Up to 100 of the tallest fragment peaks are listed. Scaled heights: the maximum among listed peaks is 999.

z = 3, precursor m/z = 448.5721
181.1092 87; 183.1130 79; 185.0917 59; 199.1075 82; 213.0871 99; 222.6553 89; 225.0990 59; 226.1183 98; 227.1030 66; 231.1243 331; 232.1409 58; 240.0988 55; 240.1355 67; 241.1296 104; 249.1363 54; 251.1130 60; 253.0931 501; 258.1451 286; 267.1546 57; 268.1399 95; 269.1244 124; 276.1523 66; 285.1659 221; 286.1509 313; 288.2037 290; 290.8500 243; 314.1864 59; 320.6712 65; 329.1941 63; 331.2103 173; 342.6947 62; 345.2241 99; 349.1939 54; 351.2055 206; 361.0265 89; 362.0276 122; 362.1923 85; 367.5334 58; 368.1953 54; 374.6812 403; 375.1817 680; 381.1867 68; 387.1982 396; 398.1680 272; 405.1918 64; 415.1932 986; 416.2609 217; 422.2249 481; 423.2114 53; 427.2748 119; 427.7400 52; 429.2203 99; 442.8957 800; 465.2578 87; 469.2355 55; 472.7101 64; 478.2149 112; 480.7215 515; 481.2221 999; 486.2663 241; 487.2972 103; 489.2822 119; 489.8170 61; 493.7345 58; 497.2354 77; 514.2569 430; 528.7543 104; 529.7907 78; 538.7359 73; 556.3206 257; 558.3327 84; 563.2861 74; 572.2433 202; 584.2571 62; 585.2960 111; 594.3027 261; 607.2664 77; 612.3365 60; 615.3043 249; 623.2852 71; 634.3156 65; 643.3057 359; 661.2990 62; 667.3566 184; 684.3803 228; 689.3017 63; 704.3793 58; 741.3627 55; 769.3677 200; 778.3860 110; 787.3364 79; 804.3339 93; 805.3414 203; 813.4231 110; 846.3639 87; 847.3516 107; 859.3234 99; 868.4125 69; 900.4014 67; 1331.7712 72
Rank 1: REEVEQERLR
Confidence: 0.99
Modified residues: none; Formula: C54H94N20O20; Mass error: -0.6 ppm; Explained intensity: 39%; Bonds covered: 8 of 9; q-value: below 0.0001; Protein match: Uncharacterized protein (LMXM_09_1110, E9AMW2); Protein positions: 304-313; Residues whose order the peaks leave open: Q6-E7
Labelled peaks:
- 222.6553: y3++
- 268.1399: b2-H2O
- 269.1244: b2-NH3
- 286.1509: b2
- 288.2037: y2
- 342.6947: y5-NH3++
- 351.2055: y5++
- 387.1982: a3
- 398.1680: b3-NH3
- 415.1932: b3
- 427.2748: y3-NH3
- 442.8957: prec-NH3+++
- 465.2578: y7++
- 486.2663: a4
- 497.2354: b4-NH3
- 514.2569: b4
- 528.7543: b8++
- 529.7907: y8++
- 556.3206: y4-NH3
- 585.2960: b9++
- 594.3027: y9++
- 615.3043: a5
- 643.3057: b5
- 684.3803: y5-NH3
- 813.4231: y6-NH3
- 900.4014: b7

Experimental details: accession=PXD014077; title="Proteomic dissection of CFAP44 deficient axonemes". The sample derives from Leishmania mexicana MHOM/GT/2001/U1103. Recorded for this sample: strain: MHOM/GT/2001/U1103 Cas9 T7; material: flagellar skeletons (axonemes) of promastigotes; genotype: parental (Cas9 T7); extract: detergent- and salt-insoluble flagellar skeleton fraction. Digestion enzyme: trypsin. How were the spectra acquired? On Q Exactive, using HCD.